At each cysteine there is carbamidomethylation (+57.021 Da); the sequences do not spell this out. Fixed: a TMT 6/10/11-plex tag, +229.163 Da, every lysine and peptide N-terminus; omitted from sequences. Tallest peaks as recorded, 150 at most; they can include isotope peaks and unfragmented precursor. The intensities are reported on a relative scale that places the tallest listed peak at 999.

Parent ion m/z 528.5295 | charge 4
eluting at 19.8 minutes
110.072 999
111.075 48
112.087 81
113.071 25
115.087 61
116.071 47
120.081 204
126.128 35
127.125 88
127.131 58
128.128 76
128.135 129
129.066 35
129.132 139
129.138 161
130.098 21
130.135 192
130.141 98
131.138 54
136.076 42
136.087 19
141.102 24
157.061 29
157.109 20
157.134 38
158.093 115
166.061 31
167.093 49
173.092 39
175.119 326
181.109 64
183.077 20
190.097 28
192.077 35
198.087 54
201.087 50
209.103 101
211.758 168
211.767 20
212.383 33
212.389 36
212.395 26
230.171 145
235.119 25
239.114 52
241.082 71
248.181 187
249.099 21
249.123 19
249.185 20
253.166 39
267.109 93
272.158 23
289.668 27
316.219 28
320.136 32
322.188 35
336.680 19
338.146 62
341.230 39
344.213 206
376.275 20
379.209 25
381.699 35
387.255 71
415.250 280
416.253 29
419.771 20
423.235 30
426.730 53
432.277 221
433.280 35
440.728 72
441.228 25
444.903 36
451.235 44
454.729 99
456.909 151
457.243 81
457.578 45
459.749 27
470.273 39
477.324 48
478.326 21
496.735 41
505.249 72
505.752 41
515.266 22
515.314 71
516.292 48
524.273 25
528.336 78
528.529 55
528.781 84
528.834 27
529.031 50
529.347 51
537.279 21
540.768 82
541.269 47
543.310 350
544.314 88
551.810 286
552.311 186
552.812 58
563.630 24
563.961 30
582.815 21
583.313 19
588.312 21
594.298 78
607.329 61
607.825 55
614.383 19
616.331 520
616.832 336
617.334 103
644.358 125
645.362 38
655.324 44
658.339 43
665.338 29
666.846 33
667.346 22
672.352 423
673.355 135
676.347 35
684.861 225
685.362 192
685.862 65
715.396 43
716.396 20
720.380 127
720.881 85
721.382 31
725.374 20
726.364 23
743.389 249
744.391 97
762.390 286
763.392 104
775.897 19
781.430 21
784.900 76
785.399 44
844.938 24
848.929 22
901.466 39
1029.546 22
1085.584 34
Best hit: NAQEAHEAIRPAGNTFR
Posterior probability: 99%
Mods: only the fixed ones
Chemical formula: C87[13C]4H144N29[15N]O28
Monoisotopic mass: 2110.0871 Da
Error: +0.9 ppm
Share of listed intensity explained: 83%
Backbone bonds with an ion: 16 of 16
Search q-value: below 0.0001
Order taken from the database: none
Matched peaks:
m/z 175.119: y(1)
m/z 322.188: y(2)
m/z 423.235: y(3)
m/z 537.279: y(4)
m/z 594.298: y(5)
m/z 665.338: y(6)
m/z 762.390: y(7)
m/z 381.699: y(7)^2+
m/z 459.749: y(8)^2+
m/z 516.292: y(9)^2+
m/z 551.810: y(10)^2+
m/z 616.331: y(11)^2+
m/z 684.861: y(12)^2+
m/z 456.909: y(12)^3+
m/z 720.380: y(13)^2+
m/z 784.900: y(14)^2+
m/z 848.929: y(15)^2+
m/z 344.213: b(1)
m/z 415.250: b(2)
m/z 543.310: b(3)
m/z 672.352: b(4)
m/z 743.389: b(5)
m/z 440.728: b(6)^2+
m/z 505.249: b(7)^2+
m/z 540.768: b(8)^2+
m/z 844.938: b(14)^2+
m/z 563.630: b(14)^3+
m/z 157.109: y(1)-18
m/z 158.093: y(1)-17
m/z 901.466: y(8)-17
m/z 451.235: y(8)-17^2+
m/z 1085.584: y(10)-17
m/z 607.329: y(11)-18^2+
m/z 676.347: y(12)-17^2+
m/z 775.897: y(14)-18^2+
m/z 655.324: b(4)-17
m/z 725.374: b(5)-18
m/z 726.364: b(5)-17
m/z 496.735: b(7)-17^2+
m/z 666.846: b(10)-17^2+
m/z 316.219: a(1)
m/z 387.255: a(2)
m/z 515.314: a(3)
m/z 644.358: a(4)
m/z 715.396: a(5)
m/z 524.273: precursor-17^4+
m/z 528.529: precursor^4+
m/z 129.066: internal-AG
m/z 173.092: internal-EA-28
m/z 181.109: internal-AH-28
m/z 183.077: internal-EA-18
m/z 201.087: internal-EA
m/z 209.103: internal-AH
m/z 239.114: internal-HE-28
m/z 249.099: internal-HE-18
m/z 249.123: internal-TF
m/z 267.109: internal-HE
m/z 320.136: internal-EAH-18
m/z 338.146: internal-EAH
m/z 341.230: internal-AIR
m/z 470.273: internal-EAIR
m/z 110.072: Imm-H
m/z 112.087: Imm-R-17
m/z 120.081: Imm-F
m/z 230.171: tag ion
m/z 126.128: reporter ion
m/z 127.125: reporter ion
m/z 127.131: reporter ion
m/z 128.128: reporter ion
m/z 128.135: reporter ion
m/z 129.132: reporter ion
m/z 129.138: reporter ion
m/z 130.135: reporter ion
m/z 130.141: reporter ion
m/z 131.138: reporter ion
m/z 111.075: Imm-H 13C
m/z 416.253: b(2) 13C
m/z 441.228: b(6)^2+ 13C
m/z 457.243: y(12)^3+ 13C
m/z 457.578: y(12)^3+ 13C2
m/z 505.752: b(7)^2+ 13C
m/z 528.781: precursor^4+ 13C
m/z 529.031: precursor^4+ 13C2
m/z 541.269: b(8)^2+ 13C
m/z 544.314: b(3) 13C
m/z 552.311: y(10)^2+ 13C
m/z 552.812: y(10)^2+ 13C2
m/z 563.961: b(14)^3+ 13C
m/z 607.825: y(11)-18^2+ 13C
m/z 616.832: y(11)^2+ 13C
m/z 617.334: y(11)^2+ 13C2
m/z 645.362: a(4) 13C
m/z 667.346: b(10)-17^2+ 13C
m/z 673.355: b(4) 13C
m/z 685.362: y(12)^2+ 13C
m/z 685.862: y(12)^2+ 13C2
m/z 716.396: a(5) 13C
m/z 720.881: y(13)^2+ 13C
m/z 721.382: y(13)^2+ 13C2
m/z 744.391: b(5) 13C
m/z 763.392: y(7) 13C
m/z 785.399: y(14)^2+ 13C

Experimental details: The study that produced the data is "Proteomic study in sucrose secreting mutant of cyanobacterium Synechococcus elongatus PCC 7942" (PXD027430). Sample: Synechococcus elongatus PCC 7942 = FACHB-805. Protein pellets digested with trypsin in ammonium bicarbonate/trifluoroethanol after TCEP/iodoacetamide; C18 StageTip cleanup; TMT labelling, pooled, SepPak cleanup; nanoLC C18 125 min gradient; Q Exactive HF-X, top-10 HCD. Experimental condition: strain: PCC 7942. The enzyme used for digestion was trypsin.